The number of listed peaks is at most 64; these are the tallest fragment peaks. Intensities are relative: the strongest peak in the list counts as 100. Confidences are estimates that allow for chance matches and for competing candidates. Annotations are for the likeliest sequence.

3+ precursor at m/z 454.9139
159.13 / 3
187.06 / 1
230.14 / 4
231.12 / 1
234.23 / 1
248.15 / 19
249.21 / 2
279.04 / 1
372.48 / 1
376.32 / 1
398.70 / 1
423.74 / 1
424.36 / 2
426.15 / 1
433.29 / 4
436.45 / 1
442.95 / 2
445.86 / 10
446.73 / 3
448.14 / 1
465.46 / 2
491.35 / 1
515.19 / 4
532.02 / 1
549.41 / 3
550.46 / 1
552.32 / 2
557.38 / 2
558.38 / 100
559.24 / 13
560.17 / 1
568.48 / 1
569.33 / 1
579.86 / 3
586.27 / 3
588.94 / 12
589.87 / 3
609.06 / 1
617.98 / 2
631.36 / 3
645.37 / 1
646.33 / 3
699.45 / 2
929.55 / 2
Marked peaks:
248.15	y2 +TK
588.94	y9++
558.38	b9++
230.14	y2-H2O
579.86	y9-H2O++
549.41	b9-H2O++
Possible identities: {"SVKELWEKDTK": "99%"}
PTMs: none | Monoisotopic mass: 1361.7191 Da | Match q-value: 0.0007 | Precursor neutral mass: 1361.720 Da

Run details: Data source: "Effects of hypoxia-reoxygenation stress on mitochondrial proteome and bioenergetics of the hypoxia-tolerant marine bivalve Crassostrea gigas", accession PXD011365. The sample derives from Magallana gigas. Sample details: material: gill mitochondria; extract: phosphoprotein-enriched mitochondrial proteins. Protein digestion was performed with trypsin. Fragments were measured at unit resolution, so match them within 0.5 m/z.